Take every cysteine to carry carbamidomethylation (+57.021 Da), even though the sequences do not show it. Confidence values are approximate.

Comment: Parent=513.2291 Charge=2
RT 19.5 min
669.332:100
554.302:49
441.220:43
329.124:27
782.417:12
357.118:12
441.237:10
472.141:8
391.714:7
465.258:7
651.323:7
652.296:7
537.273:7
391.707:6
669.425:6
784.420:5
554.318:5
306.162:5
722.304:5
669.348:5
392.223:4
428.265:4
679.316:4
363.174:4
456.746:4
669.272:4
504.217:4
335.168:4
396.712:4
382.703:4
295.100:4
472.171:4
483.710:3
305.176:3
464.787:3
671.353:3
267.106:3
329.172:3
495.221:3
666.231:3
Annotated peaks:
- 441.22: y3
- 554.30: y4
- 669.33: y5
- 335.17: y5^2
- 782.42: y6
- 391.71: y6^2
- 357.12: b2
- 472.14: b3
- 722.30: b5
- 537.27: y4-NH3
- 651.32: y5-H2O
- 652.30: y5-NH3
- 382.70: y6-H2O^2
- 329.12: a2
- 504.22: prec-H2O^2
- 267.11: int HE
- 495.22: int DIHE
Best match: Y(+79.97)LDIHER
Posterior probability: 98%
Monoisotopic mass: 1024.4379 Da
Share of listed intensity explained: 74%
Source protein: Mitochondrial import inner membrane translocase subunit Tim10 (TIMM10, P62072)
Precursor neutral mass: 1024.444 Da
Order not fixed by the main ion series: E6-R7

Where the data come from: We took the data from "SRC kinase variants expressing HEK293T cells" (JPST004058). Organism(s): Homo sapiens. Experimental condition: strain: HEK293T; material: cell lysate; extract: TiO2 phosphopeptide enrichment. Proteins were proteolysed with trypsin.